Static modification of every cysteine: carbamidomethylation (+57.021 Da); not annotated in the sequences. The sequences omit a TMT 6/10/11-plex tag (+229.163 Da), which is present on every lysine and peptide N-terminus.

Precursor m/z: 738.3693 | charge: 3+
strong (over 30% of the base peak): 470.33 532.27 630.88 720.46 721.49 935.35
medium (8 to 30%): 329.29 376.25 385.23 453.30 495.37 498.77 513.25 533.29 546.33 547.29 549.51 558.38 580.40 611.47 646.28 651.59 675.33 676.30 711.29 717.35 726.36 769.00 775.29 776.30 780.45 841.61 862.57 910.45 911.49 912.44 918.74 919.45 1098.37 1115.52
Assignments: y4 (532.27); b10-H2O²⁺ (630.88); y7 (935.35); b6 (780.45); b9-H2O²⁺ or y8²⁺ (549.51); y5 (646.28); b3 (513.25); y6 (775.29); b9²⁺ (558.38); y11²⁺ (717.35); y8 (1098.37); b9 (1115.52); y6 isotope (776.30); b1 (329.29); b13²⁺ (841.61); b8-H2O²⁺ (498.77); y4 isotope (533.29)
Putative peptide: VPSPGISFTYCENPM[+15.9949]IR
Probability correct: 0.99
Close rivals: none in contention
Molecular formula: C95[13C]4H154N23[15N]O29S2 | Precursor mass error: +0.1 ppm | Intensity explained: 38% | Residues whose order the peaks leave open: P2-S3, P4-I6, S7-T9, P14-R17

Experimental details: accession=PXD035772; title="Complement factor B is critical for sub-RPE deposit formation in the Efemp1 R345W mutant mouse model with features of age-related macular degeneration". Sample source (organism): Mus musculus. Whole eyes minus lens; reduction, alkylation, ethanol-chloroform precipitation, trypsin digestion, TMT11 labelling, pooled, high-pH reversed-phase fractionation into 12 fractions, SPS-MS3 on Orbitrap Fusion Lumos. Proteolysis was carried out with trypsin. The mass spectrometer used was Orbitrap Fusion Lumos, with CID as the fragmentation method. Fragment tolerance: 0.5 m/z.